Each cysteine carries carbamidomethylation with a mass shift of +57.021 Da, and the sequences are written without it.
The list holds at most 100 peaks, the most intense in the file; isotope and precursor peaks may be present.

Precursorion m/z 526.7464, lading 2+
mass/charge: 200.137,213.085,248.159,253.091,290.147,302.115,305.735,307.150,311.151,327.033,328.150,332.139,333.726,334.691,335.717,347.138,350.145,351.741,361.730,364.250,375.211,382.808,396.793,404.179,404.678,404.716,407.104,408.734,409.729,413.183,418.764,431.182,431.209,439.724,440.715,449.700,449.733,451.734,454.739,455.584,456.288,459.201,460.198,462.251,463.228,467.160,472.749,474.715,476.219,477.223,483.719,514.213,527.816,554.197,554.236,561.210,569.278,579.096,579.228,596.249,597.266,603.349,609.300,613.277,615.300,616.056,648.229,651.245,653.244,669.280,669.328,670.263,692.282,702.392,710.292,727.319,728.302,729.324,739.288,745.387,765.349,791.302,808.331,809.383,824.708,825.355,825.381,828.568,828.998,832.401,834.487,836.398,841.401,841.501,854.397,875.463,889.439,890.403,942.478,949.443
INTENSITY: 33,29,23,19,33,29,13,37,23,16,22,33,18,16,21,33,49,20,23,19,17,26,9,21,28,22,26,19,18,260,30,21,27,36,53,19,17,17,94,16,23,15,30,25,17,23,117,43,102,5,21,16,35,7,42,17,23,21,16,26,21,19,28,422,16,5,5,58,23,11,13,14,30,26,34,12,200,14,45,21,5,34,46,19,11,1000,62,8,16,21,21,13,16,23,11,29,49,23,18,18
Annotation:
mz,ion
290.15,y2 +DR
476.22,y3 +W
613.28,y4 +H
728.30,y5 +D
825.36,y6 +P
413.18,y6++
459.20,y3-NH3
596.25,y4-NH3
710.29,y5-H2O
808.33,y6-NH3
404.18,y6-H2O++
431.18,b7-NH3++
200.14,a2
213.09,internal-PD
253.09,internal-DH
350.15,internal-PDH
463.23,internal-IPDH
554.20,internal-DHWD
651.25,internal-PDHWD
477.22,y3 isotope
Proposed sequence: NIPDHWDR [0.99]
Formula: C46H65N15O14
Calculated mass: 1051.4835 Da
Share of listed intensity explained: 55%
Measured neutral mass: 1051.478 Da
Stretches of unproven order: N1-I2, D7-R8

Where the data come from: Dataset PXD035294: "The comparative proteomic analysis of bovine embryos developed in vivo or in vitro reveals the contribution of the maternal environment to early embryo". The sample comes from Bos taurus. The sample: material: pool of 4 embryos; time: 4-6 cell stage. Protease: trypsin. For these measurements the instrument was timsTOF.